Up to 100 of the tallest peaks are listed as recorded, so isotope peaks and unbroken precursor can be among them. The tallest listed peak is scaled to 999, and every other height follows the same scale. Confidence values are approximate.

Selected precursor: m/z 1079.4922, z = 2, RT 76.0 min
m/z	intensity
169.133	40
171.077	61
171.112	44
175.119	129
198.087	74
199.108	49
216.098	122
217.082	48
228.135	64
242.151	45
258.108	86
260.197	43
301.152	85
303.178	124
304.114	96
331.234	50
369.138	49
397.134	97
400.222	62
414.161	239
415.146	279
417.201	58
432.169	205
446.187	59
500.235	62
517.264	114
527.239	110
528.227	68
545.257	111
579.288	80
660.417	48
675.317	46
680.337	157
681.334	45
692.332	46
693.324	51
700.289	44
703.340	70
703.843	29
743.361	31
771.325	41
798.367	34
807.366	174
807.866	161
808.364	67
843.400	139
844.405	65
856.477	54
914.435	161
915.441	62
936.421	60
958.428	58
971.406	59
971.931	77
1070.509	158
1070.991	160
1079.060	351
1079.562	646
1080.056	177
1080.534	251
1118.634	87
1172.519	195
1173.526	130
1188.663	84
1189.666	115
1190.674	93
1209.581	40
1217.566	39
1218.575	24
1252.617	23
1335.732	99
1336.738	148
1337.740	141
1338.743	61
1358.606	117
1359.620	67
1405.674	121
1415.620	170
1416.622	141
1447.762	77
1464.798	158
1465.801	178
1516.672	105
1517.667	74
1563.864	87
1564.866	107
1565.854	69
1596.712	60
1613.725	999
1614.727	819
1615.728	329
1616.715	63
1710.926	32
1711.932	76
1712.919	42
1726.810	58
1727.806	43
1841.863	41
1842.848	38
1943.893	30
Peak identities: 1613.725 [y14] | 1614.727 [y14 13C] | 1615.728 [y14 13C2] | 415.146 [b4-NH3] | 414.161 [b4-H2O] | 432.169 [b4] | 1172.519 [y10] | 807.366 [y14^2] | 1415.620 [y12] | 914.435 [y8] | 807.866 [y14^2 13C] | 680.337 [y6] | 1416.622 [y12 13C] | 843.400 [y7] | 1173.526 [y10 13C] | 175.119 [y1] | 303.178 [y3] | 216.098 [b2] | 1358.606 [y11] | 517.264 [a5] | 545.257 [b5] | 1516.672 [y13] | 304.114 [int(STD)] | 258.108 [int(EGA)] | 579.288 [y5] | 1517.667 [y13 13C] | 198.087 [b2-H2O] | 528.227 [b5-NH3] | 808.364 [y14^2 13C2] | 1359.620 [y11 13C] | 844.405 [y7 13C] | 915.441 [y8 13C] | 1596.712 [y14-NH3] | 417.201 [int(STDL)] | 1726.810 [y15] | 199.108 [int(PT)] | 217.082 [int(TD)] | 681.334 [y6 13C] | 171.112 [int(PT-CO)] | 1727.806 [y15 13C] | 798.367 [y14-H2O^2] | 743.361 [b7]
Sequence: QSTDLPTGWEEAYTFEGAR
Confidence in the match: 99%
Also possible: none
Modifications: none; Chemical formula: C95H136N24O34; Theoretical neutral mass: 2156.9651 Da; Precursor mass error: +2.2 ppm; Matched intensity: 54%; Bonds covered: 13 of 18; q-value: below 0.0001; Protein's organism: Mus musculus; Measured neutral mass: 2156.970 Da; Order not shown by the fragments: Q1-S2, T3-D4, F15-E16, G17-A18

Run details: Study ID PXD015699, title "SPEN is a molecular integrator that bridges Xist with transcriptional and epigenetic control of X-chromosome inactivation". Source organism: Mus musculus. Experimental condition: material: nuclear extract; extract: GFP-trap immunoprecipitate. The digestion used trypsin. Instrument: Q Exactive HF-X (fragmentation by HCD).